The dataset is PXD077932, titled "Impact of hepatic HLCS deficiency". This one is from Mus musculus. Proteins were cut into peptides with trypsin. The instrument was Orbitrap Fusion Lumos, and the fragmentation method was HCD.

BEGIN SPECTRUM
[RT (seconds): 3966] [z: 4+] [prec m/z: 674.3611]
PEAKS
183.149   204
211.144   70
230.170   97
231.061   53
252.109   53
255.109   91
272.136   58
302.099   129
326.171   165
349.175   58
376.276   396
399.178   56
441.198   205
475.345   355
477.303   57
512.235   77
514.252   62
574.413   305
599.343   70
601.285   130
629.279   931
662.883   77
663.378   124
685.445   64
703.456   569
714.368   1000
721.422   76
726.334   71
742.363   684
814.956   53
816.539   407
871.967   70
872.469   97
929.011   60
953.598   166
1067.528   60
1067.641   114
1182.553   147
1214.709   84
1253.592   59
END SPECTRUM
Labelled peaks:
* 376.28 = y1 +K(tmt)
* 475.35 = y2 +V
* 574.41 = y3 +V
* 703.46 = y4 +E
* 816.54 = y5 +L
* 953.60 = y6 +H
* 477.30 = y6(2+)
* 1067.64 = y7 +N
* 1214.71 = y8 +F
* 721.42 = y10(2+) +VQ
* 871.97 = y13(2+) +DDA
* 272.14 = b2 +DR
* 629.28 = b5 +WGN
* 742.36 = b6 +I
* 1067.53 = b9 +PLD
* 1182.55 = b10 +D
* 1253.59 = b11 +A
* 685.45 = y4-H2O
* 599.34 = y8-NH3(2+)
* 662.88 = y9-H2O(2+)
* 663.38 = y9-NH3(2+)
* 255.11 = b2-NH3
* 601.29 = a5
* 714.37 = a6
* 183.15 = internal IP-CO
* 211.14 = internal IP
* 231.06 = internal DD
* 252.11 = internal NH
* 302.10 = internal DDA
* 326.17 = internal PLD
* 399.18 = internal FNH
* 441.20 = internal PLDD
* 512.24 = internal PLDDA
* 514.25 = internal RWGN
* 230.17 = intact tag
* 872.47 = y13(2+)+i
Top candidate: DRWGNIPLDDAVQFNHLEVVK(tmt)
ID confidence: 0.99
Next best: none found
Precursor error: +0.9 ppm | Bonds covered: 15 of 20 | From protein: Glutaminase liver isoform, mitochondrial (Gls2, Q571F8) | Location: 550-570 | Species: Mus musculus | Precursor neutral mass: 2693.415 Da